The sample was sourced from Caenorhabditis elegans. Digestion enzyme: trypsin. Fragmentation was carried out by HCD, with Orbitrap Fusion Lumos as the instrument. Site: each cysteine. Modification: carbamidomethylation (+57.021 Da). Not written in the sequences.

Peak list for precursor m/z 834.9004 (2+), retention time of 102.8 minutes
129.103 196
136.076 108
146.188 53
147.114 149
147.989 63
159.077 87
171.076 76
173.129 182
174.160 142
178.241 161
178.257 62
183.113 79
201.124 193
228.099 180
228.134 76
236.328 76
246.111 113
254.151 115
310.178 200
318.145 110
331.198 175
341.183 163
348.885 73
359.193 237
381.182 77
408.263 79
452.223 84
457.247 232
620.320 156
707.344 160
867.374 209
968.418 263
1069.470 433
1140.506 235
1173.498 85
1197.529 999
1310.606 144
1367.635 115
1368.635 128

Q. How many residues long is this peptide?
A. It has 15 residues.

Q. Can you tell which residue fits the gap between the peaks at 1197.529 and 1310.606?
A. Gap 113.077: leucine or isoleucine (L/I), residue mass 113.084.

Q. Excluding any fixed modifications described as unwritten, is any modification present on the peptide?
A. Negative.

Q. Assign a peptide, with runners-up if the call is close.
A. ISTGLGATTCSYFYK
How sure: confident, 99%
Competing matches: none found

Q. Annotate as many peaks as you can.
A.
129.103  y1-H2O
136.076  immonium Y
147.114  y1
159.077  int. TG
173.129  a2
183.113  b2-H2O
201.124  b2
228.099  int. STG-H2O
228.134  int. GLG
246.111  int. STG
310.178  y2
331.198  a4
341.183  b4-H2O
359.193  b4
457.247  y3
707.344  y5
867.374  y6
968.418  y7
1069.470  y8
1140.506  y9
1197.529  y10
1310.606  y11
1367.635  y12
1368.635  y12 isotope

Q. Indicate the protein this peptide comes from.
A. Protein TolB (tag-10, G5EG67), residues 125 to 139.

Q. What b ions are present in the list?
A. b2 and b4.

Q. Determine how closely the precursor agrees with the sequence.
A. The calculated value is m/z 834.9005, and the resulting error is -0.2 ppm.